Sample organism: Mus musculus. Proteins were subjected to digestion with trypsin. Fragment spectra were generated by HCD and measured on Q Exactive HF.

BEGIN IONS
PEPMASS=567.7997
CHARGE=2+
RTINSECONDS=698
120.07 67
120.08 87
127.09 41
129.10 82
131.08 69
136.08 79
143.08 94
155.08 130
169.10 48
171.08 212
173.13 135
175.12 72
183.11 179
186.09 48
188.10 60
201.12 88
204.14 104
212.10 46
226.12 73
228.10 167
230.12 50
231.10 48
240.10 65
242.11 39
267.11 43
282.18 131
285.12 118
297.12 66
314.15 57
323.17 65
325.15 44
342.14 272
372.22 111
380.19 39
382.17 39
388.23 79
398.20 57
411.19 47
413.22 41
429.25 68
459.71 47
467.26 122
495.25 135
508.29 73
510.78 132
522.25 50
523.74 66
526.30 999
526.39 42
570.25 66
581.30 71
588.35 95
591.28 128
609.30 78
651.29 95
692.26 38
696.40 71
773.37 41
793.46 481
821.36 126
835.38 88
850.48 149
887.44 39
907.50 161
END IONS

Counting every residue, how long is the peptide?
Residues: 14.

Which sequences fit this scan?
GGP[+15.9949]GGPGLPGPAGK (90%)

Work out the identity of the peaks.
127.09	internal GP-CO
129.10	y1-H2O
143.08	internal GP[+15.9949]-CO
155.08	internal GP
169.10	internal PA
171.08	internal GP[+15.9949]
204.14	y2
212.10	internal GGP
226.12	internal GPA
228.10	b3
267.11	b4-H2O
285.12	b4
314.15	a5
323.17	internal PGPA
325.15	internal P[+15.9949]GGP
342.14	b5
372.22	y4
380.19	internal PGPAG
382.17	internal P[+15.9949]GGPG
429.25	y5
495.25	internal P[+15.9949]GGPGL
510.78	y12^2+
526.30	y6
581.30	a8
591.28	b8-H2O
609.30	b8
696.40	y8
793.46	y9
850.48	y10
907.50	y11